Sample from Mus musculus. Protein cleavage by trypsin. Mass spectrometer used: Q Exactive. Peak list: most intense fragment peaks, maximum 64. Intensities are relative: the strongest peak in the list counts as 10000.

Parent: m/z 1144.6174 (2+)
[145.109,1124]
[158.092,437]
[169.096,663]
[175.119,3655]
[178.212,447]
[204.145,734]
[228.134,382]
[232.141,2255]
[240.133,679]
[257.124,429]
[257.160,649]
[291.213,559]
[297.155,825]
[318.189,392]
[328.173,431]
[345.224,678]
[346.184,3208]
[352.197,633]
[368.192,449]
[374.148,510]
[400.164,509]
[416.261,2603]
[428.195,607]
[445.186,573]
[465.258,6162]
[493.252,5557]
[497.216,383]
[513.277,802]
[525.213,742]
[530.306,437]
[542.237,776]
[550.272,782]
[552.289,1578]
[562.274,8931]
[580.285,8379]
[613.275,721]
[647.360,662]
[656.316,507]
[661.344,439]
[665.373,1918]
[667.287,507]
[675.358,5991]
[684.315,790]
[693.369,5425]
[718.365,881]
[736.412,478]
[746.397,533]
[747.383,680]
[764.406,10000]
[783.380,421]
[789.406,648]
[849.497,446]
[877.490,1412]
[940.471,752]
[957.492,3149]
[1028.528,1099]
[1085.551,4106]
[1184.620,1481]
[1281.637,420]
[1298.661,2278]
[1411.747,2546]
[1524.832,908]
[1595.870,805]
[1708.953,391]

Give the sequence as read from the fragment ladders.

From precursor m/z 1144.6174 and charge 2+, the neutral mass comes to 2287.220 Da.

The y ions, taken from the C-terminus, build up from water plus a proton (19.018):
y1 175.119: +156.101 = R
y3 345.224: +170.105 = possibly A + V, or G + L/I (order not shown)
y4 416.261: +71.037 = A
y5 530.306: +114.045 = N
y6 661.344: +131.038 = M
y7 718.365: +57.021 = G
y8 789.406: +71.041 = A
y10 957.492: +168.086 = possibly A + P (order not shown)
y11 1028.528: +71.036 = A
y12 1085.551: +57.023 = G
y13 1184.620: +99.069 = V
y14 1298.661: +114.041 = N
y15 1411.747: +113.086 = L/I
y16 1524.832: +113.085 = L/I
y17 1595.870: +71.038 = A
y18 1708.953: +113.083 = L/I
Between the last y ion and the whole peptide (MH+): 579.27 = an unassigned stretch

From the N-terminus, the b series, with one proton (1.007) as its origin:
b1 232.141: +231.134 = S with the terminal +144.10
b2 346.184: +114.043 = N
b3 493.252: +147.068 = F
b4 580.285: +87.033 = S
b5 693.369: +113.084 = L/I
b6 764.406: +71.037 = A
b7 877.490: +113.084 = L/I

From these steps alone: (+144.10)-SNFSLALLNVGA[168.086 Da]AGMNA[170.105 Da]R. I and L are not distinguished.

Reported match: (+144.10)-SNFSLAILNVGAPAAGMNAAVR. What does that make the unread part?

168.086 Da is PA, whose residues add up to 168.090.
170.105 Da is AV, whose residues add up to 170.106.
Peptide mass: 2287.223 Da (calculated).

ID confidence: very strong
Assignments:
764.406 → b_6
562.274 → b_4-H2O
580.285 → b_4
465.258 → a_3
675.358 → b_5-H2O
493.252 → b_3
693.369 → b_5
1085.551 → y_12
175.119 → y_1
346.184 → b_2
957.492 → y_10
416.261 → y_4
1411.747 → y_15
1298.661 → y_14
232.141 → b_1
665.373 → a_5
552.289 → a_4
1184.620 → y_13
877.490 → b_7
145.109 → cleaved tag
1028.528 → y_11
1524.832 → y_16
718.365 → y_7
297.155 → int GAPA
1595.870 → y_17
513.277 → y_5-NH3
542.237 → int PAAGMN
940.471 → y_10-NH3
204.145 → a_1
747.383 → b_6-NH3
240.133 → int APA
345.224 → y_3
169.096 → int AP
257.160 → y_2-NH3
789.406 → y_8
428.195 → int PAAGM
746.397 → b_6-H2O
374.148 → int AGMN
736.412 → a_6
849.497 → a_7
661.344 → y_6
158.092 → y_1-NH3
530.306 → y_5
328.173 → b_2-H2O
257.124 → int NAA
1281.637 → y_14-NH3
318.189 → a_2
1708.953 → y_18
228.134 → int LN